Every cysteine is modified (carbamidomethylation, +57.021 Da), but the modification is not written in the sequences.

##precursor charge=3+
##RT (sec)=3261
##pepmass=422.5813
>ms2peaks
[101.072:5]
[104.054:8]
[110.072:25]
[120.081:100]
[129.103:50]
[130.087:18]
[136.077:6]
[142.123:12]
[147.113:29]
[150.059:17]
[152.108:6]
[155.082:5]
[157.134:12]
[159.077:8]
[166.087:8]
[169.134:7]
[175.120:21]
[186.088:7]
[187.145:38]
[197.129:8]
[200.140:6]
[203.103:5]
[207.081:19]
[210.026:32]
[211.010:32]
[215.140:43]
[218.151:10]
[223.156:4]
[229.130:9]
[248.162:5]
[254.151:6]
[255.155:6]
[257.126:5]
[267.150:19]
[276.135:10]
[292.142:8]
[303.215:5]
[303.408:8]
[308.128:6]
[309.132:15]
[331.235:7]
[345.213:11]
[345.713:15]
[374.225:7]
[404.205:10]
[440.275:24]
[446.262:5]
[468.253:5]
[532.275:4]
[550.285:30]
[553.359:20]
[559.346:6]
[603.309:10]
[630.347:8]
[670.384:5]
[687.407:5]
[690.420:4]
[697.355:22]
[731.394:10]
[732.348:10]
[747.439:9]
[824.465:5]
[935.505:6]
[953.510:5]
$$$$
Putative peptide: LAKEHQLDLAK - firm
Modified residues: none
Molecular formula: C56H96N16O17
Error: +6.4 ppm
Cleavages seen: 8 of 10
Organism: Drosophila melanogaster
Neutral mass: 1264.722 Da
Fragment assignments: 147.11 (y1); 218.15 (y2); 331.24 (y3); 446.26 (y4); 559.35 (y5); 687.41 (y6); 824.47 (y7); 953.51 (y8); 935.51 (b8); 468.25 (b8(2+)); 129.10 (y1-H2O); 130.09 (y1-NH3); 200.14 (y2-H2O); 670.38 (y6-NH3); 157.13 (a2); 101.07 (Imm-Q); 110.07 (Imm-H)

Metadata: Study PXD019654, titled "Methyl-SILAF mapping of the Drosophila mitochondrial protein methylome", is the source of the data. Taxonomy: Drosophila melanogaster. The digestion used trypsin. MS2 fragmentation method: HCD.